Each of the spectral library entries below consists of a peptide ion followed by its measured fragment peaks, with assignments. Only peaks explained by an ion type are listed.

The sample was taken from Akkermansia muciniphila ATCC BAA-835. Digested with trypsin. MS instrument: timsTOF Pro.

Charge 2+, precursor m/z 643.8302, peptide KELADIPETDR
371.2292 13 [b3+]
442.2640 19 [b4+]
557.2892 46 [b5+]
600.2560 17 [y5-NH3+]
617.2836 125 [y5+]
635.3158 28 [parent-NH3++]
670.3715 47 [b6+]
730.3699 71 [y6+]
845.3952 57 [y7+]
916.4315 46 [y8+]
1029.5214 59 [y9+]
1286.6536 1000 [parent+]
ID confidence: 0.99